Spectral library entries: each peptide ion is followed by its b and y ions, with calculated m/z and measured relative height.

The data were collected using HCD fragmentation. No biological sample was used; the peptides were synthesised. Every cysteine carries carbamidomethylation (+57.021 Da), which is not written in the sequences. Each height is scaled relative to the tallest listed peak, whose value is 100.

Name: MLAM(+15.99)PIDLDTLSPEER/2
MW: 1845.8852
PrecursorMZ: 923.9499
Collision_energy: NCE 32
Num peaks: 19
175.119 7 y1
245.132 29 b2
304.162 11 y2
316.169 65 b3
463.204 20 b4
530.257 20 y4
617.289 22 y5
673.341 1 b6
692.851 12 y12++
730.373 8 y6
766.369 4 y13++
831.421 29 y7
946.448 21 y8
1059.532 23 y9
1174.559 33 y10
1287.643 8 y11
1384.695 100 y12
1531.731 2 y13
1602.768 2 y14

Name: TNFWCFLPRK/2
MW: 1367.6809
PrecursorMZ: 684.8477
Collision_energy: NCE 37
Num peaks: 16
147.113 3 y1
216.098 100 b2
303.214 3 y2
363.166 23 b3
400.267 40 y3
410.729 4 y6++
503.768 3 y7++
513.351 19 y4
549.246 3 b4
577.302 1 y8++
660.419 37 y5
709.276 1 b5
820.450 81 y6
1006.529 49 y7
1153.598 22 y8
1267.641 2 y9

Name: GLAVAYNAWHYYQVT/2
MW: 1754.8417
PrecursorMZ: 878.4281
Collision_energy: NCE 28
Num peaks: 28
110.071 2 imm H
120.066 8 y1
171.113 36 b2
219.134 14 y2
242.150 100 b3
341.218 31 b4
347.193 5 y3
412.255 19 b5
542.272 2 b10++
575.319 8 b6
623.804 3 b11++
673.319 3 y5
705.336 6 b12++
760.399 9 b8
769.365 12 b13++
810.378 15 y6
849.917 3 y14++
946.478 4 b9
996.457 9 y7
1067.495 9 y8
1083.537 10 b10
1181.537 14 y9
1246.600 16 b11
1344.601 25 y10
1409.664 30 b12
1415.638 23 y11
1514.706 5 y12
1537.722 23 b13

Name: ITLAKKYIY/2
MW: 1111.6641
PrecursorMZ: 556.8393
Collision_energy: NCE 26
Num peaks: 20
182.081 35 y1
215.139 59 b2
295.165 15 y2
328.223 4 b3
393.231 2 y6++
399.260 6 b4
409.760 11 b7++
449.773 75 y7++
458.229 2 y3
466.302 57 b8++
500.297 100 y8++
527.355 1 b5
586.324 12 y4
655.450 6 b6
714.419 20 y5
785.456 44 y6
818.513 45 b7
898.540 65 y7
931.598 27 b8
999.587 21 y8

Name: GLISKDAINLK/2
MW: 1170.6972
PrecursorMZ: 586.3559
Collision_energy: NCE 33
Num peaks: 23
147.113 45 y1
171.113 29 b2
260.197 20 y2
284.197 13 b3
371.229 10 b4
374.240 24 y3
401.245 8 y7++
444.761 36 y8++
487.324 8 y4
499.324 4 b5
501.303 30 y9++
513.303 4 b10++
557.845 5 y10++
558.361 16 y5
614.351 8 b6
673.388 47 y6
685.388 12 b7
798.472 12 b8
801.483 31 y7
888.515 100 y8
912.515 19 b9
1001.599 28 y9
1025.599 7 b10

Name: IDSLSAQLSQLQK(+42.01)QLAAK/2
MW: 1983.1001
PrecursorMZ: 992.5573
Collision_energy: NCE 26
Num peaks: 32
147.113 8 y1
218.150 18 y2
229.118 4 b2
289.187 24 y3
316.150 18 b3
402.271 17 y4
429.234 6 b4
516.266 4 b5
530.330 16 y5
587.304 8 b6
699.409 3 y12++
700.435 22 y6
715.362 22 b7
734.928 3 y13++
778.444 4 y14++
791.925 2 b14++
828.494 37 y7
834.986 4 y15++
878.502 4 y16++
915.478 4 b9
941.578 28 y8
1043.537 6 b10
1069.636 24 y9
1156.668 100 y10
1269.753 45 y11
1284.679 4 b12
1397.811 33 y12
1454.785 3 b13
1468.848 18 y13
1555.880 18 y14
1582.844 3 b14
1695.928 3 b15

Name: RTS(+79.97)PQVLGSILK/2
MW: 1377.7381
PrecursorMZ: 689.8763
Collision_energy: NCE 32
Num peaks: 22
147.113 66 y1
258.156 22 b2
260.197 71 y2
373.281 11 y3
375.171 8 b6++
425.154 17 b3
431.713 10 b7++
460.223 15 b8++
460.313 10 y4
503.740 8 b9++
517.334 24 y5
630.419 23 y6
650.266 14 b5
729.487 8 y7
749.334 59 b6
862.418 22 b7
919.440 18 b8
954.598 100 y9
1006.472 22 b9
1119.556 30 b10
1121.597 3 y10
1232.640 31 b11

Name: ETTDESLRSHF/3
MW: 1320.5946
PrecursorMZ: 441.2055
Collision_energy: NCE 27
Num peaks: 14
166.086 44 y1
231.098 2 b2
303.145 8 y2
330.185 2 y5++
373.701 22 y6++
390.177 3 y3
438.222 40 y7++
495.736 92 y8++
546.259 100 y9++
596.783 11 y10++
659.362 5 y5
746.394 11 y6
875.437 7 y7
990.464 3 y8

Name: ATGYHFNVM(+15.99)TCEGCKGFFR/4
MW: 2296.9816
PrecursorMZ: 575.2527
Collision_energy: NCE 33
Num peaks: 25
173.092 51 b2
175.119 47 y1
322.187 15 y2
436.216 42 y7++
469.256 13 y3
500.737 14 y8++
526.277 81 y4
580.752 66 y9++
631.276 100 y10++
635.945 76 y15+++
654.372 35 y5
704.794 52 y11++
709.306 60 y17+++
742.989 52 y18+++
754.328 10 y12++
791.347 32 b7
811.350 47 y13++
814.403 15 y6
871.424 75 y7
884.884 58 y14++
890.416 32 b8
953.413 23 y15++
1000.467 47 y8
1160.498 18 y9
1261.545 22 y10

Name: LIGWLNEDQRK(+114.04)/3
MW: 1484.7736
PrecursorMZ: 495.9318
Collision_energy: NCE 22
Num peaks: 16
227.175 18 b2
261.156 2 y1
284.197 2 b3
417.257 1 y2
452.218 3 y6++
470.276 2 b4
508.760 13 y7++
545.315 4 y3
583.360 1 b5
601.799 12 y8++
630.310 100 y9++
660.342 5 y4
686.852 16 y10++
789.385 4 y5
903.428 8 y6
1016.512 3 y7

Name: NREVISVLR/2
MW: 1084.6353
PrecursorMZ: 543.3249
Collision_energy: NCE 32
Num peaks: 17
175.119 100 y1
271.151 14 b2
288.203 6 y2
350.193 5 b6++
387.271 5 y3
399.727 2 b7++
400.194 9 b3
474.303 30 y4
486.303 9 y8++
499.262 8 b4
587.388 34 y5
612.346 14 b5
686.456 28 y6
699.378 22 b6
798.447 48 b7
815.499 46 y7
911.531 41 b8